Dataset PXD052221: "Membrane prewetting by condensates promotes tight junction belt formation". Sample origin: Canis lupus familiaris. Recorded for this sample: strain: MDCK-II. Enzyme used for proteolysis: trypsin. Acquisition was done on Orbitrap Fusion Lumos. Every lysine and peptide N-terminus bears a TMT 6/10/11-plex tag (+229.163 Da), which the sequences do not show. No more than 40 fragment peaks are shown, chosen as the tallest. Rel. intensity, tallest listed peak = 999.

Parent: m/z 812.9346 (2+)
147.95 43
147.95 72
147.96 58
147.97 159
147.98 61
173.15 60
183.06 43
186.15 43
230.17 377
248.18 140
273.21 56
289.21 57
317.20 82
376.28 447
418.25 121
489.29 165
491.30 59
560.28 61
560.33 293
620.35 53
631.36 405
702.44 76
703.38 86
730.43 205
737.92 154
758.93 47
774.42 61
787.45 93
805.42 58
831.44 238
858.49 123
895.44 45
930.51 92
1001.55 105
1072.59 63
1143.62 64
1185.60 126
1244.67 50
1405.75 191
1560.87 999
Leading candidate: STAAAVGAM(ox)EDK - 99%
Elemental formula: C62[13C]8H119N15[15N]2O24S
Matched intensity: 62%
Backbone bonds with an ion: 11 of 11
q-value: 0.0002
Source protein: Testin (TES, A0M8U6)
Organism: Canis lupus
Peaks accounted for: 230.17 is intact tag, 289.21 is a1, 317.20 is b1, 376.28 is y1, 418.25 is b2, 489.29 is b3, 491.30 is y2, 560.28 is y9-17^2+, 560.33 is b4, 620.35 is y3, 631.36 is b5, 702.44 is a6, 703.38 is y4-64, 730.43 is b6, 774.42 is y5-64, 787.45 is b7, 831.44 is y6-64, 858.49 is b8, 895.44 is y6, 930.51 is y7-64, 1001.55 is y8-64, 1072.59 is y9-64, 1143.62 is y10-64, 1185.60 is b11-64, 1244.67 is y11-64